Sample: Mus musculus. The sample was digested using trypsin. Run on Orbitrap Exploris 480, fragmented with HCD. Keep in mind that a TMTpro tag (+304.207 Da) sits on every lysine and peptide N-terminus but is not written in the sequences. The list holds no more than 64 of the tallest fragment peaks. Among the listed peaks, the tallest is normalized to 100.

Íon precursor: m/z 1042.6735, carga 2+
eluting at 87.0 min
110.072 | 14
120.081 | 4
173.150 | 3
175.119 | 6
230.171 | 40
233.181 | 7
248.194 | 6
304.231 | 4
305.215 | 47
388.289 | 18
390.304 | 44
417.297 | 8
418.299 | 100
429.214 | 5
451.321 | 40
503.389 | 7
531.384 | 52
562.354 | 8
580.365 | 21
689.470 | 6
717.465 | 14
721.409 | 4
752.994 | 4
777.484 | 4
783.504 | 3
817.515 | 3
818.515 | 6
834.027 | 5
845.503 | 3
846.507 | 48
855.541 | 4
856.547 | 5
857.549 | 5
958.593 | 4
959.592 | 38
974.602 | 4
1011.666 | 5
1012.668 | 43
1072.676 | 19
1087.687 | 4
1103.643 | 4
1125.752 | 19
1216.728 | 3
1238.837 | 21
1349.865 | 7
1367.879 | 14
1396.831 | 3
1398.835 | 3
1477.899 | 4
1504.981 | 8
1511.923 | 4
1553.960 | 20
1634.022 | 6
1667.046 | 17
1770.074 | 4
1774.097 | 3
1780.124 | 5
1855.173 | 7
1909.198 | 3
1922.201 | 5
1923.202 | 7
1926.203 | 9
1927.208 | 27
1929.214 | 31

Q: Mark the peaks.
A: 451.321 [y1 +K], 580.365 [y2 +E], 1012.668 [y3 +K], 1125.752 [y4 +I], 1238.837 [y5 +L], 1367.879 [y6 +E], 1553.960 [y7 +W], 777.484 [y7++], 1667.046 [y8 +I], 834.027 [y8++], 418.299 [b1 +I], 531.384 [b2 +I], 717.465 [b3 +W], 846.507 [b4 +E], 959.592 [b5 +L], 1072.676 [b6 +I], 1504.981 [b7 +K], 752.994 [b7++], 1634.022 [b8 +E], 817.515 [b8++], 562.354 [y2-H2O], 1349.865 [y6-H2O], 390.304 [a1], 503.389 [a2], 689.470 [a3], 818.515 [a4], 429.214 [internal IWE], 305.215 [whole tag]

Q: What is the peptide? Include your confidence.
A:
  IIWELIKEK	almost certain

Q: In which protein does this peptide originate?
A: Isocitrate dehydrogenase [NADP] cytoplasmic (Idh1, O88844), residues 21 to 29.

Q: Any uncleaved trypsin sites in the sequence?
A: Missed cleavages: 1; C-terminal to K7.

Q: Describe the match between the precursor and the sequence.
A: The deviation from the calculated m/z of 1042.6686 is +4.7 ppm.

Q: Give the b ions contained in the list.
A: b1, b2, b3, b4, b5, b6, b7 and b8.